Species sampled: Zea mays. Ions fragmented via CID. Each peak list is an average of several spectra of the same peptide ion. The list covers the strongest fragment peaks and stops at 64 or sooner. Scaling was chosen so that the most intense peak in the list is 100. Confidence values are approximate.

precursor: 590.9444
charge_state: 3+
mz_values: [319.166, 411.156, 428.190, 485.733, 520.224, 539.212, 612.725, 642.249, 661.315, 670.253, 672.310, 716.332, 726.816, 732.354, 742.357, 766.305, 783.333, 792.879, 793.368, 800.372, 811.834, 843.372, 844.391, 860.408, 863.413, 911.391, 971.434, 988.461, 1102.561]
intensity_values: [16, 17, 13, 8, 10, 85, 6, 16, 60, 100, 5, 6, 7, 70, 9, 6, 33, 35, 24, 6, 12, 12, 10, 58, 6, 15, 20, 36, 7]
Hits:
1) HDSAQMIQQADNIGSR - confident
PTMs: none | Formula: C70H115N25O27S | Theoretical neutral mass: 1769.8115 Da | Matched intensity: 82% | Backbone bonds with an ion: 9 of 15 | Residues whose order the peaks leave open: H1-S3, D11-I13, G14-R16
Peak assignments: 670.253 is b_6, 539.212 is b_5, 732.354 is y_7, 661.315 is y_6, 860.408 is y_8, 988.461 is y_9, 783.333 is b_7, 971.434 is y_9-NH3, 411.156 is b_4, 642.249 is a_6, 319.166 is y_3, 911.391 is b_8, 843.372 is y_8-NH3, 520.224 is b_9++, 485.733 is y_9-H2O++, 726.816 is b_13++, 766.305 is b_7-NH3, 716.332 is y_13++, 672.310 is y_12-NH3++